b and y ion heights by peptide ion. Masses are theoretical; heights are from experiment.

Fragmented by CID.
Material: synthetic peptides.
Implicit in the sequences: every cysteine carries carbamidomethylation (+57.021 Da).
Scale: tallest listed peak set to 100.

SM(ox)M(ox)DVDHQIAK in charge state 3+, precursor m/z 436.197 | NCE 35
147.113 5 y1
166.121 1 y3^2+
218.150 6 y2
230.150 1 y4^2+
235.075 9 b2
298.679 22 y5^2+
331.234 4 y3
356.193 5 y6^2+
382.110 2 b3
405.727 19 y7^2+
424.649 48 b7^2+
459.293 5 y4
463.241 13 y8^2+
488.679 9 b8^2+
497.137 12 b4
536.758 100 y9^2+
545.221 5 b9^2+
580.739 9 b10^2+
596.205 7 b5
596.352 7 y5
610.276 12 y10^2+
711.232 7 b6
711.378 7 y6
810.447 1 y7
848.291 1 b7
925.474 1 y8
976.350 1 b8

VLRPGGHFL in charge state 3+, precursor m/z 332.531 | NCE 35
132.102 2 y1
185.134 15 b3^2+
213.160 6 b2
262.171 1 b5^2+
279.170 5 y2
290.682 1 b6^2+
314.166 3 y6^2+
359.211 10 b7^2+
369.261 2 b3
392.217 52 y7^2+
416.229 1 y3
432.746 8 b8^2+
448.759 100 y8^2+
473.251 1 y4
530.272 1 y5
580.357 1 b6
627.325 1 y6
717.415 1 b7

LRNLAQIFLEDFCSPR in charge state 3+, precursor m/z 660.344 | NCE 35
249.163 1 b4^2+
270.192 1 b2
272.172 13 y2
284.682 1 b5^2+
333.655 3 y5^2+
348.711 4 b6^2+
359.204 53 y3
384.235 1 b3
391.169 5 y6^2+
405.253 6 b7^2+
455.690 4 y7^2+
478.787 27 b8^2+
497.319 2 b4
512.232 14 y8^2+
519.234 32 y4
535.329 54 b9^2+
568.357 4 b5
585.766 24 y9^2+
599.851 41 b10^2+
642.308 10 y10^2+
666.303 11 y5
696.415 9 b6
706.337 2 y11^2+
730.898 38 b12^2+
781.330 38 y6
798.398 7 y13^2+
809.499 18 b7
810.914 100 b13^2+
854.430 39 b14^2+
902.956 1 b15^2+
910.372 43 y7
933.470 4 y15^2+
956.568 15 b8
1023.456 17 y8
1069.652 6 b9
1170.525 7 y9
1198.694 2 b10
1283.609 1 y10
1313.721 2 b11
1460.790 1 b12